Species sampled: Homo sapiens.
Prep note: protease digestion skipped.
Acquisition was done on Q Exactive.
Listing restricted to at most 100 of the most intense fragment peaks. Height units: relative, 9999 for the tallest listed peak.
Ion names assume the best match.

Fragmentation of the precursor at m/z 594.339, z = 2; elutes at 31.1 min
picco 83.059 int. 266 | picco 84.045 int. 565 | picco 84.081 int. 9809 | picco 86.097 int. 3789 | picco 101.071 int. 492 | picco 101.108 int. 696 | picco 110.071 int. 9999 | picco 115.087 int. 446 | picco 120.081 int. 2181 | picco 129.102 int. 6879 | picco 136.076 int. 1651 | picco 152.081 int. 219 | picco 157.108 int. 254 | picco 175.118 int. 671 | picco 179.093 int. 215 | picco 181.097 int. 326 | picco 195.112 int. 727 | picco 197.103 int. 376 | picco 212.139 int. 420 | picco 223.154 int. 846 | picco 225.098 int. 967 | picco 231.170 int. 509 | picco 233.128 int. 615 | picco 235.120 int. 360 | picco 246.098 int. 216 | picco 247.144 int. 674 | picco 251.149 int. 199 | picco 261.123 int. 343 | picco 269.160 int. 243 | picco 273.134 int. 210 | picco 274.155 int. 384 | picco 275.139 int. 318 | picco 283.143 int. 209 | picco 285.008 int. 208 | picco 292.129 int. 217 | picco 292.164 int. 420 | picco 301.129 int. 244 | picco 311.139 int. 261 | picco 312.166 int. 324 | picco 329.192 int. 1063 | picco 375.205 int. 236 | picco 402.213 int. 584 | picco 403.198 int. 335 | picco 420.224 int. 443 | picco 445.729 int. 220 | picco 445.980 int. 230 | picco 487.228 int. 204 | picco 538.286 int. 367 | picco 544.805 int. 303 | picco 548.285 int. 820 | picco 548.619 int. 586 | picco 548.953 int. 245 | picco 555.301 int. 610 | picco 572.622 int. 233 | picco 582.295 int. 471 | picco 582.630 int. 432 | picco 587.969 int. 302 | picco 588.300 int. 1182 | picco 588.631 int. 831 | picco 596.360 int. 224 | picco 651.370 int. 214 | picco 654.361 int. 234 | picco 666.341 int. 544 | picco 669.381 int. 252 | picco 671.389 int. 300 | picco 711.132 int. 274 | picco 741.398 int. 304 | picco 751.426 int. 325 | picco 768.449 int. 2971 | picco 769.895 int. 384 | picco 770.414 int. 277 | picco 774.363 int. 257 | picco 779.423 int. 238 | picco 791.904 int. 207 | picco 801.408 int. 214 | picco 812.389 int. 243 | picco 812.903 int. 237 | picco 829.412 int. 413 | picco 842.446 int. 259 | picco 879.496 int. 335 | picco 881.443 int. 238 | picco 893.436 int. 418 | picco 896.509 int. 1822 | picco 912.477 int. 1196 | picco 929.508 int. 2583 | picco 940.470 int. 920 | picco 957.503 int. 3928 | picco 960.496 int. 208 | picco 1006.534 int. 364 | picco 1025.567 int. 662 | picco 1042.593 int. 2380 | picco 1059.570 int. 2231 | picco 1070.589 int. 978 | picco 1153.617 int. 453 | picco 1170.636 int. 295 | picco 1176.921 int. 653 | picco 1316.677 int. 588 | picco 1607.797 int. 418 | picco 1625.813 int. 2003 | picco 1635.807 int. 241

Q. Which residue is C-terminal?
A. Valine, V.

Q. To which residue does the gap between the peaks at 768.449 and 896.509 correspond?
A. Observed 128.060, residue mass 128.059, matched to glutamine (Q).

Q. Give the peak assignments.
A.
231.17 → y2
768.45 → y6
896.51 → y7
1059.57 → y8
292.16 → b2
420.22 → b3
957.50 → b7
1070.59 → b8
751.43 → y6-NH3
274.16 → b2-H2O
275.14 → b2-NH3
402.21 → b3-H2O
403.20 → b3-NH3
940.47 → b7-NH3
101.11 → a1
929.51 → a7
1042.59 → a8
538.29 → int PRFH
651.37 → int PRFHI
84.05 → immonium Q-NH3
84.08 → immonium K-NH3
86.10 → immonium L/I
101.07 → immonium Q
110.07 → immonium H
120.08 → immonium F
136.08 → immonium Y

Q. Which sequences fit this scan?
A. KYQPRFHIV - 0.99

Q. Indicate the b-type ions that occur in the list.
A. b2, b3, b7 and b8.

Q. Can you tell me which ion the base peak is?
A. m/z 110.071 is labelled immonium H, which refers to the immonium ion of histidine.

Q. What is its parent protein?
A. T-box transcription factor TBX3 (TBX3, O15119), residues 247 to 255; the same sequence is also encoded elsewhere (other genes: 1).